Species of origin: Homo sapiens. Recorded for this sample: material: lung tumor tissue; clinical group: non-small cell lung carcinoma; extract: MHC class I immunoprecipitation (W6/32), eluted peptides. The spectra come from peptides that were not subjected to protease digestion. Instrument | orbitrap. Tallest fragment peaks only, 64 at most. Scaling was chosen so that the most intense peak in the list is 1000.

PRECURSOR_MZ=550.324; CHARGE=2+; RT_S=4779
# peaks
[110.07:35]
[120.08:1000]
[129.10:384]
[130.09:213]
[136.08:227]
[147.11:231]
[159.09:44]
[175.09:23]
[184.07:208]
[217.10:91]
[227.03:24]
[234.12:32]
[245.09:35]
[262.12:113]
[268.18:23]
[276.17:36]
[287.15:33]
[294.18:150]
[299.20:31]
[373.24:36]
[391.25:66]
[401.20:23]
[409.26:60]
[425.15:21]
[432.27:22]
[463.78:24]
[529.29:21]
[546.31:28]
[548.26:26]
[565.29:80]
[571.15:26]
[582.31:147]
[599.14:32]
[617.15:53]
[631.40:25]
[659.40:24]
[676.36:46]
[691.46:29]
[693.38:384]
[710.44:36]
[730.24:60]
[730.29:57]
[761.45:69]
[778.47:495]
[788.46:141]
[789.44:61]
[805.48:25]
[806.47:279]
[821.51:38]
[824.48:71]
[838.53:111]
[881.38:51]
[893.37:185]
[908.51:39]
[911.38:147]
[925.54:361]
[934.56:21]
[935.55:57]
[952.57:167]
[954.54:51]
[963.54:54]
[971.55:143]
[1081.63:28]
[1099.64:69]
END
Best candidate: FNFRKIFK - 0.99
Mods: none; Elemental formula: C55H82N14O10; Monoisotopic mass: 1098.6338 Da; Intensity explained: 61%; Bond coverage: 7 of 7; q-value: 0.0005; From protein: STE20-like serine/threonine-protein kinase (SLK, Q9H2G2); Residues: 4-11; Taxon: Homo sapiens; Precursor neutral mass: 1098.633 Da
Fragment matches:
120.08	F immonium
129.10	y1-18
130.09	y1-17
147.11	y1
234.12	a2
245.09	b2-17
262.12	b2
276.17	y2-18
294.18	y2
432.27	internal FRK
546.31	internal NFRK
548.26	b4-17
565.29	b4
676.36	b5-17
691.46	y5
693.38	b5
778.47	a6
788.46	b6-18
789.44	b6-17
806.47	b6
821.51	y6-17
838.53	y6
935.55	y7-17
952.57	y7
1099.64	prec